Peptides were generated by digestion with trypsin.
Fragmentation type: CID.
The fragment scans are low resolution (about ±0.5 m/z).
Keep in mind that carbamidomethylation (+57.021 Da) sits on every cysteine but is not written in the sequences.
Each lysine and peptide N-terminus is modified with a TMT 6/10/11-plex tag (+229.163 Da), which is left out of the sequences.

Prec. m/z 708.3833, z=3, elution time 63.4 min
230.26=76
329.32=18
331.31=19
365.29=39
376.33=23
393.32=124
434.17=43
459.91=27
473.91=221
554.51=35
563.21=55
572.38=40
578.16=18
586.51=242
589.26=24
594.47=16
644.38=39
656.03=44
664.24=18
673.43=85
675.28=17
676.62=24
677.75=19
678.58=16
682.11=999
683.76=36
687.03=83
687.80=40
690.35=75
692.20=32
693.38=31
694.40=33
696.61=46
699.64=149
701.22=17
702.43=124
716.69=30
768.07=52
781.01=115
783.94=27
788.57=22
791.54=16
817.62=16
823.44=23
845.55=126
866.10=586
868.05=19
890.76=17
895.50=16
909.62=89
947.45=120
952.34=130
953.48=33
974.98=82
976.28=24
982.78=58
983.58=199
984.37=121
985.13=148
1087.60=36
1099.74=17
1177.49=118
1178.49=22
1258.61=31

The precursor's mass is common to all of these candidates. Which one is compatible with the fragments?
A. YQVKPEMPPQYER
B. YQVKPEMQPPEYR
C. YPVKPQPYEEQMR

It's C: YPVKPQPYEEQMR.

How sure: secure
Ions assigned:
m/z 365.29: a1
m/z 393.32: b1
m/z 434.17: y3
m/z 473.91: b4(2+)
m/z 563.21: y4
m/z 586.51: b6(2+)
m/z 692.20: y5
m/z 702.43: precursor-18(3+)
m/z 716.69: b8(2+)
m/z 768.07: y10(2+)
m/z 781.01: b9(2+)
m/z 845.55: b10(2+)
m/z 866.10: y12(2+)
m/z 909.62: b11(2+)
m/z 952.34: y7
m/z 953.48: y7 13C
m/z 974.98: b12(2+)
m/z 1177.49: y9
m/z 1178.49: y9 13C